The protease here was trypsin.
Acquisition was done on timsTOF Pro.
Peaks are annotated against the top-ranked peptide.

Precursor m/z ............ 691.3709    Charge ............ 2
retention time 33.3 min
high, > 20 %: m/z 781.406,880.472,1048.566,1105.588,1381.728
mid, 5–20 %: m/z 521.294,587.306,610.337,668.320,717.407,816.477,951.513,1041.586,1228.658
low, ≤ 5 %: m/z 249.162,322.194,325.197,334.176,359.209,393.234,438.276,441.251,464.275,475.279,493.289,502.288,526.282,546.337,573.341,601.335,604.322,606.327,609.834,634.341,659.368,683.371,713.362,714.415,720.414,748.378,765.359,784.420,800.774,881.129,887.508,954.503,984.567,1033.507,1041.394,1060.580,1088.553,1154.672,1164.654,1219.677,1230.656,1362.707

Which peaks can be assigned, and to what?
668.320 [y5]; 781.406 [y6]; 880.472 [y7]; 951.513 [y8]; 1048.566 [y9]; 1105.588 [y10]; 609.834 [y11++]; 334.176 [b3]; 601.335 [b6]; 714.415 [b7]; 604.322 [y5-CH4SO]; 717.407 [y6-CH4SO]; 816.477 [y7-CH4SO]; 887.508 [y8-CH4SO]; 984.567 [y9-CH4SO]; 1041.586 [y10-CH4SO]; 1088.553 [y10-NH3]; 1154.672 [y11-CH4SO]; 249.162 [a2]; 573.341 [a6]; 659.368 [prec-CH4SO++]; 1381.728 [prec]

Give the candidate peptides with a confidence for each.
1) YLGPAVLM(+15.99)QAFR, secure, 98%

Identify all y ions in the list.
y5, y6, y7, y8, y9, y10 and y11.

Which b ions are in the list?
b3, b6 and b7.

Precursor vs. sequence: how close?
Referenced to the computed m/z of 691.3685, the error is +3.5 ppm.